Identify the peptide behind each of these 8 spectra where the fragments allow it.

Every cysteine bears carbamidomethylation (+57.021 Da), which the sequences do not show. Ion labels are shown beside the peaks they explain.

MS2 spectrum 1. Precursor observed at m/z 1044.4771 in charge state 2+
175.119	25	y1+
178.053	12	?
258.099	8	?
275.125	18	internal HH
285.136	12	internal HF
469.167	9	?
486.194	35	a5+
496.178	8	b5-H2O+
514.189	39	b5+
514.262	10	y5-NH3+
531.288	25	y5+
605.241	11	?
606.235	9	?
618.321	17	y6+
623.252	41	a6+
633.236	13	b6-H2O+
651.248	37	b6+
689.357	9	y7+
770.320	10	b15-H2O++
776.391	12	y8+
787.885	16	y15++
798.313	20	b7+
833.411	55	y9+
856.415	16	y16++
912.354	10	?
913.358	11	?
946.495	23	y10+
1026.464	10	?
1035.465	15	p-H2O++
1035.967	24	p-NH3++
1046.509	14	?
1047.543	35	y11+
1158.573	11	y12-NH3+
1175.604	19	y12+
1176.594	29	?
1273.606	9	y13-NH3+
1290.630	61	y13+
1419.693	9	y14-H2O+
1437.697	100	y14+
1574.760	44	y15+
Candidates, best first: {"SSSDHHFN(deam)QTIGSASPSTAR": "weak", "SSSDHHFNQ(deam)TIGSASPSTAR": "weak"}
The fragments leave the site open.

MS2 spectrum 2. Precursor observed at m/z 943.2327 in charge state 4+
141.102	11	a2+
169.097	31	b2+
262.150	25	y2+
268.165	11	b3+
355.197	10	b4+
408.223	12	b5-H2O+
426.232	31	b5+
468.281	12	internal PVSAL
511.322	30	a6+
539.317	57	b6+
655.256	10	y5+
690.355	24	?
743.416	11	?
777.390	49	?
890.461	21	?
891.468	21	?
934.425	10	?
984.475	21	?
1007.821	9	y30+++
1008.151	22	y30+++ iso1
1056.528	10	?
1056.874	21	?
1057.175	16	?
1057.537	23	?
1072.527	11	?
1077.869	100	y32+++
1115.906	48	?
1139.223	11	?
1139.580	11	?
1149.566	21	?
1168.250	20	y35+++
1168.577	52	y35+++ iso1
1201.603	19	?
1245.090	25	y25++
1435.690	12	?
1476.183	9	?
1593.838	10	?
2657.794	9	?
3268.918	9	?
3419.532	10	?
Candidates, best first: {"APVSALPLAPNHLGGGAVVLGAESHASKDVAIDM(ox)MDSR": "very weak", "APVSALPLAPNHLGGGAVVLGAESHASKDVAIDMM(ox)DSR": "very weak"}
The fragments leave the site open.

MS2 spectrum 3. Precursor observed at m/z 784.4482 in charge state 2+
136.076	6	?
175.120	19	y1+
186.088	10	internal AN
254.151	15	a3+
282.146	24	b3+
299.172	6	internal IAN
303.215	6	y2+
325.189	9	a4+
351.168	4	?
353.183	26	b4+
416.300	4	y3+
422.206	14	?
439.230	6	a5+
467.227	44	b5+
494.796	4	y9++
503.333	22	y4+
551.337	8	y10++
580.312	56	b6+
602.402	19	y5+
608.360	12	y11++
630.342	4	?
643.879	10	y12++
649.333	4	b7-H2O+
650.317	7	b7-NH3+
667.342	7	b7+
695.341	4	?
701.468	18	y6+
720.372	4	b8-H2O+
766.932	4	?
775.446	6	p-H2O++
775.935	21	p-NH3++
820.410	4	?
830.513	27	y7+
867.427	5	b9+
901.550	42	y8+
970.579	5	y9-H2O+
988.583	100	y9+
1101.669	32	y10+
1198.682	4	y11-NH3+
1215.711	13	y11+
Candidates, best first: {"(pyro)-QGIANLSAEVVSLKR": "very strong"}
Formula: C68H118N20O22
Explained intensity: 94%
Stretches of unproven order: Q1-I3

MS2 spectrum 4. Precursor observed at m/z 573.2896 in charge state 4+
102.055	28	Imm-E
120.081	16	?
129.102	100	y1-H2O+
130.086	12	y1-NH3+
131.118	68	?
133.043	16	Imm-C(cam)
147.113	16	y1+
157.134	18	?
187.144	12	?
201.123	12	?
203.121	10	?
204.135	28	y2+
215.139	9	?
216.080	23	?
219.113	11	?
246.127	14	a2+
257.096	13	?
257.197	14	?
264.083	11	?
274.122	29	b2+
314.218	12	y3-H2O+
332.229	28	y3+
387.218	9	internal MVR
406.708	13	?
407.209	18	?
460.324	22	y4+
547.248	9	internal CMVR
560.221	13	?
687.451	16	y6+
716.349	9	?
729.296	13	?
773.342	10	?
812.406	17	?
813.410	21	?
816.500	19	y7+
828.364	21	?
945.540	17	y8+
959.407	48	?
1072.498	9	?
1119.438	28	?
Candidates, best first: {"LCMVRPCEADLEENIKKGK": "strong"}
Formula: C95H164N28O31S3
Explained intensity: 46%
Stretches of unproven order: L1-C2, M3-L11, N14-I15

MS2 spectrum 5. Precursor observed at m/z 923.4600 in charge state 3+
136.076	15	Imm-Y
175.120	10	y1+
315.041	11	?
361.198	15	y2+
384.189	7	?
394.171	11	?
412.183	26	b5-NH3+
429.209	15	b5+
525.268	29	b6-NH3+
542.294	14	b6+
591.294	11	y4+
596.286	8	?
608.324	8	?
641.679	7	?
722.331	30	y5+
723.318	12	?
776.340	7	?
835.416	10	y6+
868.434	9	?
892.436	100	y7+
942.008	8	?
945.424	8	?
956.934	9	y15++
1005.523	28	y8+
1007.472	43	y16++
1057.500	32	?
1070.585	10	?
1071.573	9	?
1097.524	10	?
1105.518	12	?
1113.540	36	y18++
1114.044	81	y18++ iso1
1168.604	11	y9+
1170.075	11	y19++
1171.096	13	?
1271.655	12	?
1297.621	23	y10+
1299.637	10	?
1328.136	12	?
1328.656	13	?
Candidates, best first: {"LGGSNILVTEENKDEYIGLMTEWR as its M+1 isotope": "moderate", "LGGSNILVTEEN(deam)KDEYIGLMTEWR": "very weak"}
The extra dalton could be deamidation or an isotope peak.

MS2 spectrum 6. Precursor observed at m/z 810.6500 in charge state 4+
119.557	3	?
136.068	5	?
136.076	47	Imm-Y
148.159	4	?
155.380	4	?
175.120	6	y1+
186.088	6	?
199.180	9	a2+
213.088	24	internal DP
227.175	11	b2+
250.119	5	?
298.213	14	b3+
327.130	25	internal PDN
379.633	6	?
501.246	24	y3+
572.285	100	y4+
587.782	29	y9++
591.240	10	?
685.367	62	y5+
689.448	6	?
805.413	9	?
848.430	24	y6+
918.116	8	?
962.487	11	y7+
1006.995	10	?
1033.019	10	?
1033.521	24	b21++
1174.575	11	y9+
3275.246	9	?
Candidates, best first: {"LLAAGQ(deam)LADALSQFHAAVDGDPDNYIAYYR": "very weak", "LLAAGQLADALSQ(deam)FHAAVDGDPDNYIAYYR": "very weak", "LLAAGQLADALSQFHAAVDGDPDNYIAYYR as its M+1 isotope": "very weak"}

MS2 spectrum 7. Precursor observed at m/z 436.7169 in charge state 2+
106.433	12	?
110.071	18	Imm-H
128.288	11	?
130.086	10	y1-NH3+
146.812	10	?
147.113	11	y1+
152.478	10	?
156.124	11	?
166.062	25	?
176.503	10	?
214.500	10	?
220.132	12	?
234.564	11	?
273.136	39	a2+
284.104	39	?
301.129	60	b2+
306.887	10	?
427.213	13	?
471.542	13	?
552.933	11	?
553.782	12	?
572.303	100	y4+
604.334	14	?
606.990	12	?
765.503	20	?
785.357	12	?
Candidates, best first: {"HYKCHK": "very weak"}

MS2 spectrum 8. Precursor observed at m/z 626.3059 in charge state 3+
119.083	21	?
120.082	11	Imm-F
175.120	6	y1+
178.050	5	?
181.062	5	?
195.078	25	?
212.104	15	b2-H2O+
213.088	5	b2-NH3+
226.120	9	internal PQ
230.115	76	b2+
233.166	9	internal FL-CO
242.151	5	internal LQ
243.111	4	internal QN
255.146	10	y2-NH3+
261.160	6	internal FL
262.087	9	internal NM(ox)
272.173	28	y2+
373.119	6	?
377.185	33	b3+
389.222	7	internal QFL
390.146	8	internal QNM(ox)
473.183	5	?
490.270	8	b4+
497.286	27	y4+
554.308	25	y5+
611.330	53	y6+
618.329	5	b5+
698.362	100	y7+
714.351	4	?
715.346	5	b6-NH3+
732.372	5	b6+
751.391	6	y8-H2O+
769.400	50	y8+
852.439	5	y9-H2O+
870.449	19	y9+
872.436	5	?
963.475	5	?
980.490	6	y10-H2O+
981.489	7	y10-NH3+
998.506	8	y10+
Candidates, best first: {"TQFLQNM(ox)QTASGGPQPR": "very strong"}
Formula: C78H125N25O27S
Explained intensity: 88%
Stretches of unproven order: T1-Q2, P14-Q15

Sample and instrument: The specimen is from Homo sapiens. The enzyme used for digestion was trypsin. Ions fragmented via HCD.